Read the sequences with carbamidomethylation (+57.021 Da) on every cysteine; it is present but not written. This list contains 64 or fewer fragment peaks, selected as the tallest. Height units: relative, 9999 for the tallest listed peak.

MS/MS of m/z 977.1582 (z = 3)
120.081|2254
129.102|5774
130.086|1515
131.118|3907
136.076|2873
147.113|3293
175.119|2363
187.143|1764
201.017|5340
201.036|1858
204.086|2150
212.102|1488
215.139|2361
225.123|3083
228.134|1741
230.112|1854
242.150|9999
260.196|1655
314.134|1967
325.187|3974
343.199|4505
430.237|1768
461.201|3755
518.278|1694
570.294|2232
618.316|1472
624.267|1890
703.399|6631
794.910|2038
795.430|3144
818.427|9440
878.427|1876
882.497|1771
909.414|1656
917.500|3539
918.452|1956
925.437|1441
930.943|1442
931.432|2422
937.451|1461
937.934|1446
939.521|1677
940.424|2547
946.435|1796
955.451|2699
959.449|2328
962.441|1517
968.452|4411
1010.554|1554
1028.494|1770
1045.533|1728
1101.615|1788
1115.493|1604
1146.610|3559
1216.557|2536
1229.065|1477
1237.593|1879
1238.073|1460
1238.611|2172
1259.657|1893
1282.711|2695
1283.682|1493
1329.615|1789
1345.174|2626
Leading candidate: IQTIENELDQTQEQLTQVN(+0.98)GKLEEK
Certainty: high, 90%
Matched intensity: 37%; Bonds covered: 10 of 24; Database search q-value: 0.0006; Protein: Tropomyosin (GEV33_004513, A0A8J6HQ45); Protein positions: 50-74; Taxon: Tenebrio molitor; Order not shown by the fragments: I1-Q2, E5-L15, G20-K21, L22-E24
Peak labels: b2 (242.150) | y7 (818.427) | y6 (703.399) | y1-H2O (129.102) | b3 (343.199) | b3-H2O (325.187) | y10 (1146.610) | y8 (917.500) | y1 (147.113) | b2-NH3 (225.123) | y21++ (1237.593) | y9 (1045.533) | y4 (518.278) | y1-NH3 (130.086) | y21-NH3++ (1229.065)

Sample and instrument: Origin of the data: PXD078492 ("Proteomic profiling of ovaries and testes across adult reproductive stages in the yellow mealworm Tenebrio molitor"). organism=Tenebrio molitor. Sample details: material: ovary; time: 1 days post-eclosion. Digestion protease: trypsin. Tandem mass spectra were obtained on Q Exactive HF by means of HCD fragmentation.